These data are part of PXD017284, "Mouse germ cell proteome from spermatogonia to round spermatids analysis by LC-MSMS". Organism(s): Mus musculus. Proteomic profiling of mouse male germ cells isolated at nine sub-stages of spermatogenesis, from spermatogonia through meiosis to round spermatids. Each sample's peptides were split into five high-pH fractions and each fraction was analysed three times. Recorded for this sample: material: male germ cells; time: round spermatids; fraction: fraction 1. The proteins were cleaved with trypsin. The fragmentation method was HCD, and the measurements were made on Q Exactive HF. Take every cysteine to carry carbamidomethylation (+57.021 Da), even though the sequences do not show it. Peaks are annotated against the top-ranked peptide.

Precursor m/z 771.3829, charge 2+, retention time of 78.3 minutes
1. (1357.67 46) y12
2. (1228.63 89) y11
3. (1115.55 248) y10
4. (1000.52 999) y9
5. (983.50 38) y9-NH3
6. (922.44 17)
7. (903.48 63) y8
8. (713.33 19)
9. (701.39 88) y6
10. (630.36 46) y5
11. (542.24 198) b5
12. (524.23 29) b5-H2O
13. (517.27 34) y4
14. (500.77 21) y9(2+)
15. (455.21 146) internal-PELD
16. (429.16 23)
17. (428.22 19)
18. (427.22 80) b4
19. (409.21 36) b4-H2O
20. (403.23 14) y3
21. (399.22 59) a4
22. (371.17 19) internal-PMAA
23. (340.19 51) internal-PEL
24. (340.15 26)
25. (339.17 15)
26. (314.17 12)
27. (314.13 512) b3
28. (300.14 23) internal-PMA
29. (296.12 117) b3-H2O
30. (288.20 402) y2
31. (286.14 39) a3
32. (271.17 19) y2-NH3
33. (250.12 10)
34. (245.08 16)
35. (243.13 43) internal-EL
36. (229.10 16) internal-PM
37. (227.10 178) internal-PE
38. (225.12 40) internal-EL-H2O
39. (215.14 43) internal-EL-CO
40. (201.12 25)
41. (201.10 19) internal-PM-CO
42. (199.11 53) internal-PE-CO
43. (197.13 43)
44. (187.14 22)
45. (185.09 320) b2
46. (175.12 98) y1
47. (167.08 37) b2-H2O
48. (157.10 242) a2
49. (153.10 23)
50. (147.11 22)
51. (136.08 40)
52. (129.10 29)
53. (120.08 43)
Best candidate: SPELDPMAALNDIR, 0.99
Calculated monoisotopic mass: 1540.7555 Da
Precursor error: -2.8 ppm
Explained intensity: 92%
Bonds covered: 11 of 13
Observed mass: 1540.751 Da
Order taken from the database: S1-P2, M7-A8